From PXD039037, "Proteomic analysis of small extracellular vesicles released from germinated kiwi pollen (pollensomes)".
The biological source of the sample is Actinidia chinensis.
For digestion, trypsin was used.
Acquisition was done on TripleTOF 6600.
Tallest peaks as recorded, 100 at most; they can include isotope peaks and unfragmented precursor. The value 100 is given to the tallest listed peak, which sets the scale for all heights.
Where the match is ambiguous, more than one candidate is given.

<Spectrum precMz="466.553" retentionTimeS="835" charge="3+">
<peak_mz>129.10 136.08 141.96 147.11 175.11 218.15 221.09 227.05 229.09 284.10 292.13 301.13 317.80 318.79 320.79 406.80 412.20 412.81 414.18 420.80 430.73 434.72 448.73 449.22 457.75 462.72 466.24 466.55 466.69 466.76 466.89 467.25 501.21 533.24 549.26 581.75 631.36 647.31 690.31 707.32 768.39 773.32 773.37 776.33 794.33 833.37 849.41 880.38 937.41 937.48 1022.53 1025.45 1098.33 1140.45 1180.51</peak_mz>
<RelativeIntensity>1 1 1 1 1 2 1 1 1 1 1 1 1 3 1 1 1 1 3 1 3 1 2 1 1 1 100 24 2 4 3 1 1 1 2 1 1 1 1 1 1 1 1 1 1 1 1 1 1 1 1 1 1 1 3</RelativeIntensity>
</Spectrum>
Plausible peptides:
#1 YHAEEHGLQDAK (prob. 0.99)
PTMs: none
Share of listed intensity explained: 23%
Backbone bonds with an ion: 7 of 11
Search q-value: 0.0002
Annotated peaks:
- 129.10: y1-H2O
- 136.08: imm. Y
- 147.11: y1
- 218.15: y2
- 301.13: b2
- 449.22: y8 2+
- 466.55: p 3+
- 466.89: p 3+ 13C
- 501.21: b4
- 533.24: b9 2+
- 549.26: y10 2+
- 581.75: b10-H2O 2+
- 768.39: y7
- 937.41: b8
- 1180.51: b10